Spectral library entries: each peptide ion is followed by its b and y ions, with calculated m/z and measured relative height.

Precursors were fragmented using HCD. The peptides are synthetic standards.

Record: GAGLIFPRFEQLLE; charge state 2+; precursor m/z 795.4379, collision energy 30
pic 129.066 intensité 20 = b2
pic 148.060 intensité 410 = y1
pic 186.087 intensité 40 = b3
pic 261.145 intensité 699 = y2
pic 299.171 intensité 549 = b4
pic 374.229 intensité 60 = y3
pic 412.255 intensité 250 = b5
pic 502.287 intensité 30 = y4
pic 516.280 intensité 30 = y8²⁺
pic 544.798 intensité 80 = b10²⁺
pic 559.324 intensité 150 = b6
pic 608.827 intensité 759 = b11²⁺
pic 656.377 intensité 90 = b7
pic 665.369 intensité 210 = b12²⁺
pic 812.478 intensité 40 = b8
pic 934.499 intensité 40 = y7
pic 959.546 intensité 40 = b9
pic 1031.552 intensité 999 = y8
pic 1088.589 intensité 300 = b10
pic 1178.620 intensité 579 = y9
pic 1216.647 intensité 729 = b11
pic 1291.704 intensité 80 = y10
pic 1329.731 intensité 639 = b12
pic 1442.815 intensité 50 = b13

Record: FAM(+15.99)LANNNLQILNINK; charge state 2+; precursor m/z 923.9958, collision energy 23
pic 147.113 intensité 130 = y1
pic 261.156 intensité 809 = y2
pic 366.148 intensité 709 = b3
pic 374.240 intensité 320 = y3
pic 479.232 intensité 310 = b4
pic 488.283 intensité 919 = y4
pic 550.269 intensité 420 = b5
pic 601.367 intensité 799 = y5
pic 664.312 intensité 120 = b6
pic 714.451 intensité 450 = y6
pic 741.425 intensité 50 = y13²⁺
pic 778.355 intensité 70 = b7
pic 814.943 intensité 290 = y14²⁺
pic 842.509 intensité 340 = y7
pic 955.594 intensité 200 = y8
pic 1005.482 intensité 210 = b9
pic 1069.636 intensité 270 = y9
pic 1133.541 intensité 170 = b10
pic 1183.679 intensité 400 = y10
pic 1246.625 intensité 210 = b11
pic 1297.722 intensité 999 = y11
pic 1359.709 intensité 220 = b12
pic 1368.759 intensité 679 = y12
pic 1481.844 intensité 400 = y13
pic 1586.836 intensité 240 = b14

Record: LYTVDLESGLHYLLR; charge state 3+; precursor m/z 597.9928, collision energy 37
pic 175.119 intensité 320 = y1
pic 277.155 intensité 360 = b2
pic 288.203 intensité 140 = y2
pic 351.208 intensité 220 = y5²⁺
pic 378.202 intensité 90 = b3
pic 401.287 intensité 230 = y3
pic 407.750 intensité 20 = y6²⁺
pic 436.261 intensité 60 = y7²⁺
pic 479.777 intensité 280 = y8²⁺
pic 544.298 intensité 150 = y9²⁺
pic 564.350 intensité 529 = y4
pic 600.840 intensité 200 = y10²⁺
pic 658.354 intensité 260 = y11²⁺
pic 701.409 intensité 589 = y5
pic 707.888 intensité 60 = y12²⁺
pic 758.412 intensité 60 = y13²⁺
pic 814.493 intensité 130 = y6
pic 871.515 intensité 440 = y7
pic 958.547 intensité 999 = y8
pic 1087.589 intensité 699 = y9
pic 1200.674 intensité 230 = y10
pic 1315.700 intensité 480 = y11
pic 1414.769 intensité 40 = y12

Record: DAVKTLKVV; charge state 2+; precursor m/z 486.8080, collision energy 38
pic 118.086 intensité 310 = y1
pic 187.071 intensité 999 = b2
pic 217.155 intensité 480 = y2
pic 258.145 intensité 90 = b5²⁺
pic 286.140 intensité 280 = b3
pic 344.242 intensité 140 = y6²⁺
pic 345.250 intensité 240 = y3
pic 378.734 intensité 20 = b7²⁺
pic 393.776 intensité 30 = y7²⁺
pic 414.235 intensité 130 = b4
pic 428.269 intensité 220 = b8²⁺
pic 458.334 intensité 60 = y4
pic 515.282 intensité 599 = b5
pic 559.381 intensité 120 = y5
pic 628.366 intensité 400 = b6
pic 687.476 intensité 240 = y6
pic 756.461 intensité 140 = b7
pic 786.545 intensité 30 = y7
pic 855.530 intensité 50 = b8

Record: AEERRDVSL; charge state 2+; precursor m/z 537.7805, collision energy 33
pic 132.102 intensité 114 = y1
pic 201.087 intensité 114 = b2
pic 219.134 intensité 285 = y2
pic 321.670 intensité 57 = b5²⁺
pic 373.219 intensité 457 = y6²⁺
pic 379.183 intensité 885 = b6²⁺
pic 428.717 intensité 114 = b7²⁺
pic 437.741 intensité 999 = y7²⁺
pic 472.233 intensité 171 = b8²⁺
pic 589.330 intensité 29 = y5